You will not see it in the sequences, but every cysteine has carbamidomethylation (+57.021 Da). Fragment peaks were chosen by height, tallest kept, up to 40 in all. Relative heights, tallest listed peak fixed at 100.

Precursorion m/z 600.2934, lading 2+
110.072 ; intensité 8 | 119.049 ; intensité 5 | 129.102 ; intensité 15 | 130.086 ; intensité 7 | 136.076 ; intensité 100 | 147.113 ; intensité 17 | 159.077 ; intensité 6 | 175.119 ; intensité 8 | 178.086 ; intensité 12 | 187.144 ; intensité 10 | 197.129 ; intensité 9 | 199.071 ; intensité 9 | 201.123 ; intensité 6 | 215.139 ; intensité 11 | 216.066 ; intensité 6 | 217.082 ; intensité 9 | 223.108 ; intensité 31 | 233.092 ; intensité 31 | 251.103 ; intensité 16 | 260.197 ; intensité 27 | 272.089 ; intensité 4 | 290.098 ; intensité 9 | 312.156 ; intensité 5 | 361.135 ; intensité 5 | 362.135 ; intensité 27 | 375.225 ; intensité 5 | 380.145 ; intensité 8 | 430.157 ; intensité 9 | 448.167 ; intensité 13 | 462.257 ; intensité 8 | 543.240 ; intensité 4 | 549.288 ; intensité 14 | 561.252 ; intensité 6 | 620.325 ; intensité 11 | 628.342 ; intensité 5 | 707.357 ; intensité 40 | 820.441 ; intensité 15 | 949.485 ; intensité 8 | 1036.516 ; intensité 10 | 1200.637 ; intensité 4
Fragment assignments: 129.102 y1-H2O, 130.086 y1-NH3, 136.076 Y immonium, 147.113 y1, 159.077 int. SA, 199.071 int. SE-H2O, 201.123 int. IS, 217.082 int. SE, 223.108 a2, 233.092 b2-H2O, 251.103 b2, 260.197 y2, 272.089 int. SSD-H2O, 290.098 int. SSD, 361.135 int. ASSD, 362.135 b3-H2O, 375.225 y3, 380.145 b3, 462.257 y4, 549.288 y5, 620.325 y6, 707.357 y7, 820.441 y8, 949.485 y9, 1036.516 y10
Shortlist: {"YSEISASSDIK": "99%"}
Chemical formula: C51H82N12O21; Theoretical neutral mass: 1198.5717 Da; Precursor error: +0.4 ppm; Share of listed intensity explained: 79%; Source protein: Spherulin-2A-like isoform X2 (LOC118281045, A0A9R0ET20); Organism: Spodoptera frugiperda; Observed mass: 1198.572 Da; Order not fixed by the main ion series: none

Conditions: Organisms in this study: Spodoptera frugiperda and Trichoplusia ni. Recorded for this sample: strain: Sf21; material: cells; extract: tryptic peptides, high pH reversed-phase prefractionated; method: MaxQuant Andromeda peak list, HCD FTMS. Proteins were cut into peptides with trypsin. The software merged each recognised isotope cluster into one peak at charge 1.